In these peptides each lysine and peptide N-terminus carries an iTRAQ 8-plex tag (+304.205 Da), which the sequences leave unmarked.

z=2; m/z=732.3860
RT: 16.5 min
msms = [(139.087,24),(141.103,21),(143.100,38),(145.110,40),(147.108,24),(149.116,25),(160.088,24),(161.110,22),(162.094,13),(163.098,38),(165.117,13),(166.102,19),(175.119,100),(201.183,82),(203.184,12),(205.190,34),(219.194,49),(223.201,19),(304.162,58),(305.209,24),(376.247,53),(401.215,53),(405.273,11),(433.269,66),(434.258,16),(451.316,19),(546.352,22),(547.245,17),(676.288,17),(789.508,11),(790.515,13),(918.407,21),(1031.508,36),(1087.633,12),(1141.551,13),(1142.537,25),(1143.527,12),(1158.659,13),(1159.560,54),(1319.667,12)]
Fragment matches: 175.119 is y1 | 304.162 is y2 | 405.273 is a1 | 433.269 is b1 | 546.352 is b2 | 547.245 is y4 | 676.288 is y5 | 918.407 is y7 | 1031.508 is y8
Proposed peptides: {"QLLEENEER": "99%"}
Modifications: only the fixed ones
Chemical formula: C54[13C]7H102N17[15N]O23
Calculated mass: 1462.7570 Da
Mass error: +0.3 ppm
Matched intensity: 30%

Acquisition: The biological source of the sample is Acanthochromis polyacanthus. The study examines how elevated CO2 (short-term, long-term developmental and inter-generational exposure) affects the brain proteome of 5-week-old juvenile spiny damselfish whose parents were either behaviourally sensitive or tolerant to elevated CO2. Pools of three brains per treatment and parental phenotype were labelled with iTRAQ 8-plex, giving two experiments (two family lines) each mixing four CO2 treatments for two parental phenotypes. Recorded for this sample: material: whole brain; time: juvenile, 5 weeks old; extract: protein, tryptic peptides, SCX fractionated; mixed channels: control and elevated CO2 (short-term, long-term, inter-generational) for sensitive and tolerant parental phenotypes. Peptides were generated by digestion with trypsin. The mass spectrometer used for acquisition was Q Exactive HF.